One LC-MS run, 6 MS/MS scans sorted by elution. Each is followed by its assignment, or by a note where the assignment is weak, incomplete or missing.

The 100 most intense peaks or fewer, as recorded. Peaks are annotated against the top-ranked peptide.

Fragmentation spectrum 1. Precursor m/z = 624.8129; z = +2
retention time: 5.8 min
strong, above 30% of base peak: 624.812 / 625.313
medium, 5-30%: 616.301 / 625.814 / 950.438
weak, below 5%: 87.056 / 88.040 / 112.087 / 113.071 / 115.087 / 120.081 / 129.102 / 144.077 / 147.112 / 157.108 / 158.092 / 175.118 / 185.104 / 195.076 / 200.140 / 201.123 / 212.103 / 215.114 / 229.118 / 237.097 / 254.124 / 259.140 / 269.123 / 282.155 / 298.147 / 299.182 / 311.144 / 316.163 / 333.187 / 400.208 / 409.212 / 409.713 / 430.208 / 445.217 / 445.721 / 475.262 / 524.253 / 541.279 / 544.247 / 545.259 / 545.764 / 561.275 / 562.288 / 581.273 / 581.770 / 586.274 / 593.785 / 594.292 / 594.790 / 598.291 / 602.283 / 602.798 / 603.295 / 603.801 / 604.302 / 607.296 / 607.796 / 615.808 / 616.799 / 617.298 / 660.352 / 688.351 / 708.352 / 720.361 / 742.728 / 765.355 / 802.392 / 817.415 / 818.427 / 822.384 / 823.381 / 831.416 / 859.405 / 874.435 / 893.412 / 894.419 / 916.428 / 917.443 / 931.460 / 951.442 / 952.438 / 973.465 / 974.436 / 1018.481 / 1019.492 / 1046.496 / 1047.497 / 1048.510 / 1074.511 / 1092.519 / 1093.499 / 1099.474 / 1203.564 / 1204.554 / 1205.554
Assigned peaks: 87.056 [a1] | 112.087 [imm. R-NH3] | 120.081 [imm. F] | 157.108 [y1-H2O] | 158.092 [y1-NH3] | 175.118 [y1] | 259.140 [y2-NH3] | 282.155 [b2-NH3] | 299.182 [b2] | 316.163 [y3-NH3] | 333.187 [y3] | 430.208 [b10++] | 524.253 [b6-NH3] | 541.279 [b6] | 544.247 [y7-NH3] | 561.275 [y7] | 615.808 [prec-H2O++] | 616.301 [prec-NH3++] | 616.799 [prec-NH3++ isotope] | 617.298 [prec-NH3++ 2nd isotope] | 624.812 [prec++] | 625.313 [prec++ isotope] | 625.814 [prec++ 2nd isotope] | 660.352 [a7] | 688.351 [b7] | 708.352 [y8] | 765.355 [y9] | 802.392 [b9] | 822.384 [y10] | 823.381 [y10 isotope] | 831.416 [a10] | 859.405 [b10] | 893.412 [y11] | 894.419 [y11 isotope] | 916.428 [b11] | 950.438 [y12] | 951.442 [y12 isotope] | 952.438 [y12 2nd isotope] | 973.465 [b12] | 1074.511 [b13]
Sequence: NR(me2)GAGGFGGGGGTR, 0.90
Calculated mass: 1247.6119 Da; Matched intensity: 79%; Neutral mass: 1247.611 Da

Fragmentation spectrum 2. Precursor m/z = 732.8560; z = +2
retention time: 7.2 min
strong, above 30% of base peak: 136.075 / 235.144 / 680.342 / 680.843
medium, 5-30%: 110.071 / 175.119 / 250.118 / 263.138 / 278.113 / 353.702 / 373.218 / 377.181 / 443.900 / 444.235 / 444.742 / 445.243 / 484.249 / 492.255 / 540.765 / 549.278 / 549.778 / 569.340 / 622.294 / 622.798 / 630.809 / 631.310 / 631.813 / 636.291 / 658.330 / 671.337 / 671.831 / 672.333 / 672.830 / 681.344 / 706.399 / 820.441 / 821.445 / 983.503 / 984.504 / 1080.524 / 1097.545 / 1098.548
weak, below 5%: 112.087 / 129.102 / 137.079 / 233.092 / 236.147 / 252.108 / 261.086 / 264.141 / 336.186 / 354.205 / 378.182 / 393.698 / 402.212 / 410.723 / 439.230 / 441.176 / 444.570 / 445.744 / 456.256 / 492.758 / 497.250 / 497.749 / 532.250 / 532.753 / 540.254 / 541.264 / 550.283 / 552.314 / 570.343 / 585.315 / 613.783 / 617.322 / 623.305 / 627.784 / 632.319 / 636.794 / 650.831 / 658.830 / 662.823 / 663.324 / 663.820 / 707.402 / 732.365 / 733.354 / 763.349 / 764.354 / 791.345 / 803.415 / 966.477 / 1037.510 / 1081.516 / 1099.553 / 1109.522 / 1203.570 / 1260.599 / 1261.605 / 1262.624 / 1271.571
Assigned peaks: nothing assigned
Sequence: no reliable match
Neutral mass: 1463.697 Da

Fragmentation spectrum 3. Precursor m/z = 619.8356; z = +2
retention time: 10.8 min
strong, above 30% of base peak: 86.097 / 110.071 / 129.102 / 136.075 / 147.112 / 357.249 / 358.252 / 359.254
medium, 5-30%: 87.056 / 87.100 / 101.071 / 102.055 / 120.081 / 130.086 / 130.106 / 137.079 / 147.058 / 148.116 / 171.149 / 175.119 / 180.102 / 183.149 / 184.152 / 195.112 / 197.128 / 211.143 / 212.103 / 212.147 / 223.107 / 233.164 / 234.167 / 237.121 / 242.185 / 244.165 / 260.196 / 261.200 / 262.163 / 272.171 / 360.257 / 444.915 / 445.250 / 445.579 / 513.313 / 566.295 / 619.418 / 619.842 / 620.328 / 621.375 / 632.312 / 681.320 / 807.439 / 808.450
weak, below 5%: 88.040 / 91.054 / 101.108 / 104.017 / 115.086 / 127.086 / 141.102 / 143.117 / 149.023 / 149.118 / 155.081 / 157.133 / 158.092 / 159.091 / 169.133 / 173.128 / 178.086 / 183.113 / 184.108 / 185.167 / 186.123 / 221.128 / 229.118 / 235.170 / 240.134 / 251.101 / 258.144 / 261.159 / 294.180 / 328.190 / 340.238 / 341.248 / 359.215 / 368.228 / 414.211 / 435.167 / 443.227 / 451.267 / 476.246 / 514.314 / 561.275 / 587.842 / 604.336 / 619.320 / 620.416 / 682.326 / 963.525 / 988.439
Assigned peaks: 86.097 [imm. L/I] | 87.100 [imm. L/I isotope] | 101.108 [a1] | 129.102 [y1-H2O] | 130.086 [y1-NH3] | 130.106 [y1-H2O isotope] | 136.075 [imm. Y] | 137.079 [imm. Y isotope] | 147.112 [y1] | 148.116 [y1 isotope] | 149.118 [y1 2nd isotope] | 242.185 [y2-H2O] | 260.196 [y2] | 368.228 [b4-CH4SO] | 414.211 [b4-H2O] | 435.167 [internal PYC(pam)] | 445.250 [y7-NH3++] | 807.439 [y6] | 808.450 [y6 isotope] | 963.525 [y8]
Sequence: KM(ox)GVPYC(pam)IIK, 0.40
Neutral mass: 1237.657 Da

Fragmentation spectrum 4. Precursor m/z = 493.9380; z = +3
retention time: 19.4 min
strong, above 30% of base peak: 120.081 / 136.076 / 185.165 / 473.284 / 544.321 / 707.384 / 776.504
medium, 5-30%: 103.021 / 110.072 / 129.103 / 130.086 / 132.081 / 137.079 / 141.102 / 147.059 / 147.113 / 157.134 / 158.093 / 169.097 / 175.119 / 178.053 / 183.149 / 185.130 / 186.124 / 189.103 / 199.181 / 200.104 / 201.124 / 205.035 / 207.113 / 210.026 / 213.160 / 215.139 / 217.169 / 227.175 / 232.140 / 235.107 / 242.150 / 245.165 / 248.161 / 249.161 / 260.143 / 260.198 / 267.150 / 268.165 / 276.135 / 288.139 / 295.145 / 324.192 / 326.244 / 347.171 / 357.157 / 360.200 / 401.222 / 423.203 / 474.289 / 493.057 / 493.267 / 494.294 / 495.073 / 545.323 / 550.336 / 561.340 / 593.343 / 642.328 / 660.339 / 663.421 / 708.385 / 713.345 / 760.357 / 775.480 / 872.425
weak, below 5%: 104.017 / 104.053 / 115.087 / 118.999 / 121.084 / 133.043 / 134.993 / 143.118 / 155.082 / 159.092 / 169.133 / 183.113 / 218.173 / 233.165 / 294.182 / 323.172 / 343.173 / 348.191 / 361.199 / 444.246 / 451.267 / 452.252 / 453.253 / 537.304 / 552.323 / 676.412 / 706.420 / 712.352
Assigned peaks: 136.076 [imm. Y] | 137.079 [imm. Y isotope] | 147.059 [a1] | 158.093 [y1-NH3] | 175.119 [y1] | 232.140 [y2] | 260.143 [a2] | 288.139 [b2] | 343.173 [y3-NH3] | 348.191 [internal AIY] | 360.200 [y3] | 401.222 [b3] | 473.284 [y4] | 474.289 [y4 isotope] | 544.321 [y5] | 545.323 [y5 isotope] | 642.328 [b6-H2O] | 660.339 [b6] | 707.384 [y6] | 708.385 [y6 isotope]
Sequence: C(pam)LLTSAIYALQGR, 0.70
Neutral mass: 1478.792 Da

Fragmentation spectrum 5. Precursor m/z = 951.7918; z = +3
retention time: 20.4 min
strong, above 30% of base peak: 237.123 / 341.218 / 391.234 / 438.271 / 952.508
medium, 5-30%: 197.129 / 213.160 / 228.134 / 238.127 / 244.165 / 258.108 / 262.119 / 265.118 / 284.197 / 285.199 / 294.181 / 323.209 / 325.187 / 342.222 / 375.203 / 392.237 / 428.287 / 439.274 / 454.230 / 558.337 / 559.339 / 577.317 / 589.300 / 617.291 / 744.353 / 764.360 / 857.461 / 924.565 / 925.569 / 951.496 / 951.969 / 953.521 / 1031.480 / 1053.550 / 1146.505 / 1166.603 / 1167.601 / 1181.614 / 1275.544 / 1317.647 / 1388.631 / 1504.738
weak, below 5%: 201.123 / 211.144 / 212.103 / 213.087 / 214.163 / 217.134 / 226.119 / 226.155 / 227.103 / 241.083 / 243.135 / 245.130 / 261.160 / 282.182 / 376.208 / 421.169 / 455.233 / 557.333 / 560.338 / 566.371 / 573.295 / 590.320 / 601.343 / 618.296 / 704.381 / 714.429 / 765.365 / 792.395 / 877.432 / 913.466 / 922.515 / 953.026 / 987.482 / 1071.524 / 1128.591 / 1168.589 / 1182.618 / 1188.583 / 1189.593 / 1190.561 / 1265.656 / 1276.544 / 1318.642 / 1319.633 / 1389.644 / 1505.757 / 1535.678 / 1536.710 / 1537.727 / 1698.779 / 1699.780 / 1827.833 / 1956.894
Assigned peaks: nothing assigned
Sequence: unidentified
Neutral mass: 2852.354 Da

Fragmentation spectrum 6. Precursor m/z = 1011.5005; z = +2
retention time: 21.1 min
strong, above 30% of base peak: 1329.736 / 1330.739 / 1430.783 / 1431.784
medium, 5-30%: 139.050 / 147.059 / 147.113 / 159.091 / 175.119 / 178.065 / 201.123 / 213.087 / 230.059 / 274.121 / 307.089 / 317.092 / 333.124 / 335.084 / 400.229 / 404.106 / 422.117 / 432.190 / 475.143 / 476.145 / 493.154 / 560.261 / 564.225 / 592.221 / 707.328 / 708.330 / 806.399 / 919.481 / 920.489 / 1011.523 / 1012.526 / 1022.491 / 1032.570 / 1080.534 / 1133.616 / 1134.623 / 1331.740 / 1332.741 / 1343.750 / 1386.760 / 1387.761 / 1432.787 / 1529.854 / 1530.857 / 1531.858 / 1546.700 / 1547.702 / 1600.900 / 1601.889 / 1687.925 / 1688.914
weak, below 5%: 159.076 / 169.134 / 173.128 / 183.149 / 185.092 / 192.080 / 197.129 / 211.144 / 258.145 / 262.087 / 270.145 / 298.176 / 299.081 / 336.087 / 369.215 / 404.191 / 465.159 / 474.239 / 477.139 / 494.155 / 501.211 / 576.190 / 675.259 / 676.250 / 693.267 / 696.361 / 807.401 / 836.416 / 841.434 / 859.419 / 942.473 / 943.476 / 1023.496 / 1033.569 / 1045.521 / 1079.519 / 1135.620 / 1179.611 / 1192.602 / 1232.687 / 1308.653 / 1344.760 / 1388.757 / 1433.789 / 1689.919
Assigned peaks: 147.059 [a1] | 159.076 [internal SA] | 169.134 [internal PV-CO] | 173.128 [internal VT-CO] | 175.119 [y1] | 197.129 [internal PV] | 201.123 [internal VT] | 258.145 [internal SAV] | 298.176 [internal VTP] | 307.089 [a2] | 335.084 [b2] | 336.087 [b2 isotope] | 369.215 [internal AVTP] | 400.229 [y4] | 404.106 [b3-H2O] | 422.117 [b3] | 465.159 [a4] | 475.143 [b4-H2O] | 476.145 [b4-H2O isotope] | 493.154 [b4] | 494.155 [b4 isotope] | 560.261 [y5] | 564.225 [a5] | 592.221 [b5] | 675.259 [b6-H2O] | 693.267 [b6] | 707.328 [y6] | 708.330 [y6 isotope] | 806.399 [y7] | 807.401 [y7 isotope] | 919.481 [y8] | 920.489 [y8 isotope] | 1032.570 [y9] | 1033.569 [y9 isotope] | 1133.616 [y10] | 1134.623 [y10 isotope] | 1135.620 [y10 2nd isotope] | 1232.687 [y11] | 1329.736 [y12] | 1330.739 [y12 isotope] | 1331.740 [y12 2nd isotope] | 1332.741 [y12 3rd isotope] | 1430.783 [y13] | 1431.784 [y13 isotope] | 1432.787 [y13 2nd isotope] | 1433.789 [y13 3rd isotope] | 1529.854 [y14] | 1530.857 [y14 isotope] | 1531.858 [y14 2nd isotope] | 1600.900 [y15] | 1687.925 [y16] | 1688.914 [y16 isotope] | 1689.919 [y16 2nd isotope]
Sequence: C(pam)C(cam)SAVTPVTILVFC(cam)GPAR, 0.90
Calculated mass: 2020.9897 Da; Matched intensity: 74%; Neutral mass: 2020.986 Da

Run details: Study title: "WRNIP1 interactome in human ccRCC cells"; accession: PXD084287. Material from Homo sapiens was analysed. Conditions of this sample: strain: 786-O; material: cell lysate immunoprecipitate; health: clear cell renal cell carcinoma; treatment: MG132; time: 6 h; extract: anti-WRNIP1 immunoprecipitation. Peptides were produced with trypsin as the protease. The instrument in this experiment was Q Exactive HF; ions were fragmented by HCD.